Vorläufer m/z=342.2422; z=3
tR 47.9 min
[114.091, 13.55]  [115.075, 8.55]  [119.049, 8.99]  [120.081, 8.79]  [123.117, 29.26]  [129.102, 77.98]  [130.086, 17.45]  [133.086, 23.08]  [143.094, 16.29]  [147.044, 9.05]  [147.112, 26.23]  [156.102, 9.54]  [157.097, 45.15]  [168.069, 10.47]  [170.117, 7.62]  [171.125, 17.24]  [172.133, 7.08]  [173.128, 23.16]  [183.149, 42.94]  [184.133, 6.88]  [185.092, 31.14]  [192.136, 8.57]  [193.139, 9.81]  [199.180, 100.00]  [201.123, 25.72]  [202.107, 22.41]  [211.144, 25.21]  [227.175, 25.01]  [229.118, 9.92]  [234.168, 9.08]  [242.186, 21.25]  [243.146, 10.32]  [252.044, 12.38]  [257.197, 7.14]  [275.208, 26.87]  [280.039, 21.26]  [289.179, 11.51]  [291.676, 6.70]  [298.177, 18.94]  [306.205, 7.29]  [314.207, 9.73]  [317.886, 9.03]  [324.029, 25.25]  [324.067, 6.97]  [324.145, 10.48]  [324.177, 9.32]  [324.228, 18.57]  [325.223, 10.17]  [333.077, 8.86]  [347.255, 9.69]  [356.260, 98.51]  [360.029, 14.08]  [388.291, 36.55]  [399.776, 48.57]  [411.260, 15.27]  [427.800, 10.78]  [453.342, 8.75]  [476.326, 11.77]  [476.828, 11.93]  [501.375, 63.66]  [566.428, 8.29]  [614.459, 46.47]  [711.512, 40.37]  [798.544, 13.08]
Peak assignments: 147.112 -> y1 +K | 275.208 -> y2 +K | 388.291 -> y3 +L | 501.375 -> y4 +I | 614.459 -> y5 +I | 711.512 -> y6 +P | 356.260 -> y6^2+ | 798.544 -> y7 +S | 399.776 -> y7^2+ | 227.175 -> b2 +LI | 314.207 -> b3 +S | 411.260 -> b4 +P | 129.102 -> y1-18 | 130.086 -> y1-17 | 257.197 -> y2-18 | 199.180 -> a2 | 157.097 -> int SP-28 | 173.128 -> int IS-28 | 183.149 -> int PI-28 | 185.092 -> int SP | 201.123 -> int IS | 211.144 -> int PI | 242.186 -> int LK | 298.177 -> int ISP | 324.228 -> int PII
Top candidate: LISPIILKK - 99%
Modifications: none | Chemical formula: C50H93N11O11 | Calculated mass: 1023.7056 Da | Backbone bonds with an ion: 7 of 8 | Protein match: Lysine-specific demethylase 4B (KDM4B, O94953) | Neutral mass: 1023.705 Da | Order not fixed by the main ion series: none

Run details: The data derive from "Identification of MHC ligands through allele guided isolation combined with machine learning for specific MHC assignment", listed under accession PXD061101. The sample originates from Homo sapiens. The sample: strain: LP-1; material: cell line MHC class I immunopeptides; extract: 35% acetonitrile C18 elution. The analysis was done without digesting the sample with a protease. The spectra come from Q Exactive, and fragmentation was by HCD.